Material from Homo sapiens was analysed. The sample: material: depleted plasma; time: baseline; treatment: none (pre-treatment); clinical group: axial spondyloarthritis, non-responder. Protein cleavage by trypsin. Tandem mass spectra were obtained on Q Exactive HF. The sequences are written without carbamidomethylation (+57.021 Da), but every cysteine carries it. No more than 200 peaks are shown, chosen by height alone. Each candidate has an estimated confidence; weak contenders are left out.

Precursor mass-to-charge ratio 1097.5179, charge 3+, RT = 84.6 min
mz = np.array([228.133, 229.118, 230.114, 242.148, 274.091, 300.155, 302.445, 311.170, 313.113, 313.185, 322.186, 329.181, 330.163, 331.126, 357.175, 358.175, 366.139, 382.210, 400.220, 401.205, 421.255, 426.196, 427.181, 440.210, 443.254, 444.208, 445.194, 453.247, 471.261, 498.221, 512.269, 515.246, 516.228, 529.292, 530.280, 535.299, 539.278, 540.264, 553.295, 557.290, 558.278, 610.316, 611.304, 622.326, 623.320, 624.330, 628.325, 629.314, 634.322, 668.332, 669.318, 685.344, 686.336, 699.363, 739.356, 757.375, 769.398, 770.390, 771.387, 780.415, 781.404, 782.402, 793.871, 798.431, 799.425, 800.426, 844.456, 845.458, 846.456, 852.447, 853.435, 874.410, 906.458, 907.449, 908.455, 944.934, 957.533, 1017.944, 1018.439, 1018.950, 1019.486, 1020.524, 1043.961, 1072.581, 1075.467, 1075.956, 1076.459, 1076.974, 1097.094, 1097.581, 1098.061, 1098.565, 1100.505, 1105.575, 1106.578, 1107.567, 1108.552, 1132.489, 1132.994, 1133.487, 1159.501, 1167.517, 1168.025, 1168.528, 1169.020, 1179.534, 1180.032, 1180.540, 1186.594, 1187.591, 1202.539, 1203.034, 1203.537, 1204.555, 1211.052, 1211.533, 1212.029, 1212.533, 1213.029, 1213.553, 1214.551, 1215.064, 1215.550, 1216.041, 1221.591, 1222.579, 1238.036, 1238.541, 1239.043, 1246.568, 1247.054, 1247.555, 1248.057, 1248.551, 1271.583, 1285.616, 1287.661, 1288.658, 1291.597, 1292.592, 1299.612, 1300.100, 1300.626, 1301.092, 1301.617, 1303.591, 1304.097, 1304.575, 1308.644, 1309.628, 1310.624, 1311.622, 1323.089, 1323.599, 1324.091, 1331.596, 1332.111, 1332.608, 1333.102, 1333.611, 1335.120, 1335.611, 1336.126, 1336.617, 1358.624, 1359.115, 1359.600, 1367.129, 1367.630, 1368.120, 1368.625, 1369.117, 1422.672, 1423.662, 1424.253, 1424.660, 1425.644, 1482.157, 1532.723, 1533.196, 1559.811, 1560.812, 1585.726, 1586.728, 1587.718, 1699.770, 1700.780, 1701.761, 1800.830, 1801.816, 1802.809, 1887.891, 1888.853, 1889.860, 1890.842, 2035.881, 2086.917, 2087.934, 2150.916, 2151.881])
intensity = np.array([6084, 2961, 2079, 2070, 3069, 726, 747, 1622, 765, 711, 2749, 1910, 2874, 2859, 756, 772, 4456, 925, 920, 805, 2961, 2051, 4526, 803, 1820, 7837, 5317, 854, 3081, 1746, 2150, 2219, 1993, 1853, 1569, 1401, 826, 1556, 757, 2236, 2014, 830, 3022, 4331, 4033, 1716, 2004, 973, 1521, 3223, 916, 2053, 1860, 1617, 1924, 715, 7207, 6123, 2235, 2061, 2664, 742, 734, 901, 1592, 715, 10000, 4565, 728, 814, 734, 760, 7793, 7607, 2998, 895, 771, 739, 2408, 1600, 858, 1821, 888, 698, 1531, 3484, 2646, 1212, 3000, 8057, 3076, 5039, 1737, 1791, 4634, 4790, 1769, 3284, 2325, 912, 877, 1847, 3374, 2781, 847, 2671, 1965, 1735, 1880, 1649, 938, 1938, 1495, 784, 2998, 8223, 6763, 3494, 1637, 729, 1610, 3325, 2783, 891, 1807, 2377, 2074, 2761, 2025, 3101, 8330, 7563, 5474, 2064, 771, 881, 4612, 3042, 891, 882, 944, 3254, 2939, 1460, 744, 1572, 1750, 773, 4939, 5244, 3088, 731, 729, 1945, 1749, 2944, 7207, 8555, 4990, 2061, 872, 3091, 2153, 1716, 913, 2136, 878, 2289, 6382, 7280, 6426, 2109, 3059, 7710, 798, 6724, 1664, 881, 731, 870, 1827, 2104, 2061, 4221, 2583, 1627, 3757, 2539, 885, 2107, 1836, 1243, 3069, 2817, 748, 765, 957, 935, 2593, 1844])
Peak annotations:
ion	m/z
y2	322.19
y3	421.26
y4	535.30
y5	622.33
y6	769.40
y7	906.46
y9	1106.58
y10	1221.59
y10^2	611.30
y11	1308.64
y12	1423.66
y13	1586.73
y13^2	793.87
y14	1700.78
y15	1801.82
y16	1888.85
y16^2	944.93
y17	2035.88
y17^2	1018.44
y18	2150.92
y18^2	1075.96
y19^2	1132.49
y20^2	1168.03
y21^2	1211.53
y22^2	1247.05
y23^2	1303.59
y24^2	1332.11
y25^2	1367.63
b2	228.13
b3	329.18
b4	444.21
b5	557.29
b6	628.33
b7	685.34
b8	798.43
b25^2	1335.12
y10-NH3	1204.56
y11-NH3	1291.60
y18-CH4SO	2086.92
y18-CH4SO^2	1043.96
y19-CH4SO^2	1100.51
y20-NH3^2	1159.50
y21-CH4SO^2	1179.53
y21-H2O^2	1202.54
y21-NH3^2	1203.03
y22-H2O^2	1238.04
y24-CH4SO^2	1300.10
y24-H2O^2	1323.09
y24-NH3^2	1323.60
y25-H2O^2	1358.62
y25-NH3^2	1359.12
b3-H2O	311.17
b4-H2O	426.20
b4-NH3	427.18
b5-H2O	539.28
b5-NH3	540.26
b6-H2O	610.32
b7-NH3	668.33
b8-H2O	780.42
b8-NH3	781.40
b9-NH3	852.45
internal DI	229.12
internal ASA	230.11
internal IAG	242.15
internal DIA	300.16
internal NTD-H2O	313.11
internal AGLA	313.19
internal TDI	330.16
internal NTD	331.13
internal DIAG	357.18
internal TDIA	401.21
b8-NH3+i	782.40
y18^2+i	1076.46
y19^2+i	1132.99
y19^2+2i	1133.49
y20^2+i	1168.53
y20^2+2i	1169.02
y21-CH4SO^2+i	1180.03
y21-CH4SO^2+2i	1180.54
y21-NH3^2+i	1203.54
y21^2+i	1212.03
y21^2+2i	1212.53
y21^2+3i	1213.03
y22-H2O^2+i	1238.54
y22-H2O^2+2i	1239.04
y22^2+i	1247.56
y22^2+2i	1248.06
y22^2+3i	1248.55
y11-NH3+i	1292.59
y23^2+i	1304.10
y24-NH3^2+i	1324.09
y24^2+i	1332.61
y24^2+2i	1333.10
y24^2+3i	1333.61
y25^2+i	1368.12
y25^2+2i	1368.63
y25^2+3i	1369.12
y12+i	1424.66
y13+i	1587.72
y15+i	1802.81
y16+i	1889.86
y18-CH4SO+i	2087.93
Sequence: LNTDIAGLASAIDM[Oxidation]STNYN[Deamidated]SDSLHFSNVFR [0.55]; or LNTDIAGLASAIDM[Oxidation]STN[Deamidated]YNSDSLHFSNVFR [0.15]; or LNTDIAGLASAIDM[Oxidation]STNYNSDSLHFSN[Deamidated]VFR [0.05]
Measured neutral mass: 3289.532 Da